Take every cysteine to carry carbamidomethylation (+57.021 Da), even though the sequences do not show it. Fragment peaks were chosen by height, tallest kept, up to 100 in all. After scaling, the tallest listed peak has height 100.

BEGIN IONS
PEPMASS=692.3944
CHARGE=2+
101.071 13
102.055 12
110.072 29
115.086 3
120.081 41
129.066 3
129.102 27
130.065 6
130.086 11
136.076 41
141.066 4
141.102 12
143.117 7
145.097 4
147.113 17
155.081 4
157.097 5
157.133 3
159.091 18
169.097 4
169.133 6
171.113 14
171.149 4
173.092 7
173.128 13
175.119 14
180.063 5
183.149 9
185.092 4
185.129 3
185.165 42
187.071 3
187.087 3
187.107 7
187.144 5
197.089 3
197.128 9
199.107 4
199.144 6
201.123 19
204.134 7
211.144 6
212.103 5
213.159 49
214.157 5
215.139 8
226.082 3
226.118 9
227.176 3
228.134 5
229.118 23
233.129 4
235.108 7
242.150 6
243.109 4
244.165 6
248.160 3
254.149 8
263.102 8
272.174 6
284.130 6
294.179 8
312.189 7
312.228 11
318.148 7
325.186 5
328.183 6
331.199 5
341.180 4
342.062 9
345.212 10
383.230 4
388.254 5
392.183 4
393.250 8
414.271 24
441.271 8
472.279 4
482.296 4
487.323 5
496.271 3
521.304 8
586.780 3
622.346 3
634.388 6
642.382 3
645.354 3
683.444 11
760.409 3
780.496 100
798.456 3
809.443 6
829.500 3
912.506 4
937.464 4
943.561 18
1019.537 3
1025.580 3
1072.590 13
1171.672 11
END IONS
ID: ATVSLNGVDIPLGK (prob. 0.90)
Mods: none
Share of listed intensity explained: 14%
Backbone bonds with an ion: 6 of 13
Taxon: Danio rerio
Precursor neutral mass: 1382.774 Da
Order taken from the database: A1-T2, V3-L5, N6-V8, D9-I10, P11-L12
Ions assigned:
mz,ion
147.113,y1+
204.134,y2+
414.271,y4+
642.382,y6+
912.506,y9+
173.092,b2+
472.279,b5+
129.102,y1-H2O+
130.086,y1-NH3+
187.107,y2-NH3+
155.081,b2-H2O+
254.149,b3-H2O+
341.180,b4-H2O+
145.097,a2+
244.165,a3+

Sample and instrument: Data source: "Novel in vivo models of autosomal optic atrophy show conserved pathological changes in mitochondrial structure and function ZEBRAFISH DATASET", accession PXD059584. The biological material was derived from Danio rerio. Sample details: material: larval heads. The digesting enzyme was trypsin. MS used: Q Exactive. Where isotope peaks gave a fragment's charge, it was converted to its singly charged m/z.